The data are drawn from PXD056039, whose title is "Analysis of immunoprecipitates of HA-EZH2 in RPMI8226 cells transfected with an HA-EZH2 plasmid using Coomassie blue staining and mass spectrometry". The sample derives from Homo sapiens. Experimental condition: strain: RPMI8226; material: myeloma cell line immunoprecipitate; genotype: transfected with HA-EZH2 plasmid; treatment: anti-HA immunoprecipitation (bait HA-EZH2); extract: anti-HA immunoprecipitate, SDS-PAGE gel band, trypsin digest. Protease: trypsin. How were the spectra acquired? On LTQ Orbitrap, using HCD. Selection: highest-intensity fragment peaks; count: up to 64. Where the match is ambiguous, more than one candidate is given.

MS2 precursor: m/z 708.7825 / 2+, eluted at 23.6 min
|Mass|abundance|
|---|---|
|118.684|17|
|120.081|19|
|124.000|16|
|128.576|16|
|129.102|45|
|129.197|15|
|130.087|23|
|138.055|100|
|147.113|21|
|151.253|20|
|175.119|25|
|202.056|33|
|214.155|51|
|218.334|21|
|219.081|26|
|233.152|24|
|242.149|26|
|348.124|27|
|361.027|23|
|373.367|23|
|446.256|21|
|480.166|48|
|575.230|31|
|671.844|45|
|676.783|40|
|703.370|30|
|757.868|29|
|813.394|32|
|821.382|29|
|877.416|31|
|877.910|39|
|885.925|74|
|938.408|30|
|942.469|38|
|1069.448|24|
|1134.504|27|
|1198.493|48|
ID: AM(+15.99)EMTWNNM(+15.99)EK - highly likely
Modified residues: oxidation on M2 and oxidation on M9; Elemental formula: C57H89N15O21S3; Monoisotopic mass: 1415.5520 Da; Error: -1.1 ppm; Share of listed intensity explained: 24%; Backbone bonds with an ion: 4 of 10; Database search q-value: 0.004; Taxon: Homo sapiens; Neutral mass: 1415.550 Da; Order not fixed by the main ion series: A1-M2, T5-E10
Peak identities: y9 1198.493 | y1-H2O 129.102 | parent-CH4SO(2+) 676.783 | y7 938.408 | b3 348.124 | b2 219.081 | y8 1069.448 | y1-NH3 130.087 | y1 147.113